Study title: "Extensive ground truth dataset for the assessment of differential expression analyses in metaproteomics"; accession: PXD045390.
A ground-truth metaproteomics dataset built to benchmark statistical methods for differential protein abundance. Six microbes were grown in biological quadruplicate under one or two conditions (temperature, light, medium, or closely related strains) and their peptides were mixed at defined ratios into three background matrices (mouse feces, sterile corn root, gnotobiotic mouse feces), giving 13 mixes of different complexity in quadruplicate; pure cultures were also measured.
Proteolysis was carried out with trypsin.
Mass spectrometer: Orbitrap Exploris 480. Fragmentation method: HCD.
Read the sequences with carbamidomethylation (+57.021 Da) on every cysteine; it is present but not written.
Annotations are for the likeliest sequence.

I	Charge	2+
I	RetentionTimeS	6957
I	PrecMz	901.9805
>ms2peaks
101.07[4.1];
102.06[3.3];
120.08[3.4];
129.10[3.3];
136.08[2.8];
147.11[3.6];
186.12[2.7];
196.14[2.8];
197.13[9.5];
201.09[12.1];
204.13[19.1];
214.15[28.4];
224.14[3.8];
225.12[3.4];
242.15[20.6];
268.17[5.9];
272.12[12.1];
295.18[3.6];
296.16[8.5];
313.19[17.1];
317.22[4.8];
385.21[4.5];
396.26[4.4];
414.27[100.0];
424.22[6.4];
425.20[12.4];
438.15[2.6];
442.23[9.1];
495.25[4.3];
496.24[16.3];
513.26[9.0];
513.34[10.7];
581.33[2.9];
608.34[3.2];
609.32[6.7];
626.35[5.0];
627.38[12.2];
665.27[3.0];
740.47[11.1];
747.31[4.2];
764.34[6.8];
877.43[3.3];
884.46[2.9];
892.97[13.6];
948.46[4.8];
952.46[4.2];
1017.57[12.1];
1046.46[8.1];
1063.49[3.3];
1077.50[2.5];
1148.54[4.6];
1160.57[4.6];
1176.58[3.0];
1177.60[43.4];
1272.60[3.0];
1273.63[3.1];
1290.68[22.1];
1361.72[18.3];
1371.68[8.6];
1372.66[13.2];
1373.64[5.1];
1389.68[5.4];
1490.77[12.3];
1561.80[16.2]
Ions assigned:
mz,ion
101.07,a(1)
102.06,imm E
129.10,y(1)-H2O
136.08,imm Y
147.11,y(1)
186.12,y(2)-H2O
197.13,int(VP)
201.09,int(AE)
204.13,y(2)
214.15,a(2)
224.14,b(2)-H2O
225.12,b(2)-NH3
242.15,b(2)
268.17,int(PLG)
272.12,int(AEA)
295.18,b(3)-H2O
296.16,b(3)-NH3
313.19,b(3)
317.22,y(3)
385.21,int(LAEA)
414.27,y(4)
424.22,b(4)-H2O
425.20,b(4)-NH3
442.23,b(4)
495.25,b(5)-H2O
496.24,b(5)-NH3
513.26,b(5)
513.34,y(5)
608.34,b(6)-H2O
609.32,b(6)-NH3
626.35,b(6)
627.38,y(6)
740.47,y(7)
892.97,prec-H2O++
1017.57,y(9)
1046.46,b(9)-NH3
1063.49,b(9)
1160.57,y(10)-NH3
1176.58,b(10)
1177.60,y(10)
1272.60,b(11)-H2O
1290.68,y(11)
1361.72,y(12)
1371.68,b(12)-H2O
1372.66,b(12)-NH3
1389.68,b(12)
1490.77,y(13)
1561.80,y(14)
First choice: QLAEAICNYLNVPLGK
Certainty: confident, 99%
Calculated monoisotopic mass: 1801.9397 Da | Explained intensity: 90% | Bond coverage: 13 of 15 | Observed mass: 1801.946 Da | Residues the ladder does not order: Q1-L2, N8-Y9